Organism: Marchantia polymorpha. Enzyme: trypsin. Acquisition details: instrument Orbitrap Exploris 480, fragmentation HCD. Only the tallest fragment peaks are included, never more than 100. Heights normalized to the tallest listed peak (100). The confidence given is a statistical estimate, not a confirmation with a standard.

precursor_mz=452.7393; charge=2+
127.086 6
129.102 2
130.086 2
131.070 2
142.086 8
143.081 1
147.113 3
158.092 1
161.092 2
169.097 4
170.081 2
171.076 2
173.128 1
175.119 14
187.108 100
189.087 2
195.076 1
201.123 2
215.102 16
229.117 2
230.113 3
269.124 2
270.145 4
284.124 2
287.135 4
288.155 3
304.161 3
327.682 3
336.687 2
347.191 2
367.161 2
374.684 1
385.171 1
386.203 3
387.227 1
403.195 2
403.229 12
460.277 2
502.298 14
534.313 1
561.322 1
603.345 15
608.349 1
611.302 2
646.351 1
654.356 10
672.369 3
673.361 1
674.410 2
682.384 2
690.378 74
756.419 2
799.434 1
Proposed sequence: DVSTVVER [0.99]
Formula: C37H65N11O15 | Monoisotopic mass: 903.4662 Da | Mass error: -2.3 ppm | Intensity explained: 80% | Cleavages seen: 6 of 7 | Measured neutral mass: 903.464 Da
Fragment annotation: 187.108: a2, 690.378: y6, 215.102: b2, 603.345: y5, 502.298: y4, 175.119: y1, 403.229: y3, 270.145: internal VST-H2O, 287.135: y2-NH3, 304.161: y2, 672.369: y6-H2O, 386.203: y3-NH3, 288.155: internal VST, 161.092: internal ST-CO, 284.124: b3-H2O, 189.087: internal ST, 201.123: internal TV, 171.076: internal ST-H2O, 229.117: internal VE, 336.687: y6-H2O++, 158.092: y1-NH3, 173.128: internal TV-CO, 385.171: b4-H2O